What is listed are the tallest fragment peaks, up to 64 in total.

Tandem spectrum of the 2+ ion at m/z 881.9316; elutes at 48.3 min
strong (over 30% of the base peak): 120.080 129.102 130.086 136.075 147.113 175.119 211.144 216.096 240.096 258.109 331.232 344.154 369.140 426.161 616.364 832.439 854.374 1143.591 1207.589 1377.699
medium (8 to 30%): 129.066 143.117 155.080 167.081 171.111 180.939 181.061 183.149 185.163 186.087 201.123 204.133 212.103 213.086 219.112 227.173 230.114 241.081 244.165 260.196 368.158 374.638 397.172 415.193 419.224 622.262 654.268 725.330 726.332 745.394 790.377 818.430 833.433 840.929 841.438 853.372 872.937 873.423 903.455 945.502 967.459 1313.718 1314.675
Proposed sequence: QEQGLDM[Oxidation]ISEGLDALK
Confidence: 99%
Calculated mass: 1761.8455 Da
Mass error: +1.8 ppm
Explained intensity: 44%
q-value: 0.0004
Taxon: Arabidopsis thaliana
Order not shown by the fragments: Q1-E2, G4-L5, D6-I8, S9-E10, G11-D13
Peak annotations: 147.113 (y1 +K), 260.196 (y2 +L), 331.232 (y3 +A), 616.364 (y6 +GLD), 832.439 (y8 +SE), 1207.589 (y11 +DM[Oxidation]I), 1377.699 (y13 +GL), 258.109 (b2 +QE), 129.102 (y1-H2O), 130.086 (y1-NH3), 1143.591 (y11-CH4SO), 240.096 (b2-H2O), 241.081 (b2-NH3), 368.158 (b3-H2O), 369.140 (b3-NH3), 426.161 (b4-NH3), 654.268 (b6-NH3), 230.114 (a2), 872.937 (precursor-H2O 2+), 873.423 (precursor-NH3 2+)
Another precursor seems to contribute: SQQAFGYSSEDVQM[Oxidation]VIESM[Oxidation]ASQGK, 3+, precursor 880.39. Ions: 204.133 (y2), 216.096 (b2), 344.154 (b3), 415.193 (b4), 419.224 (y4), 853.372 (y8)

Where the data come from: The sample analysed here came from Arabidopsis thaliana. For digestion, trypsin was used. Instrument and fragmentation method: Orbitrap Exploris 480, HCD.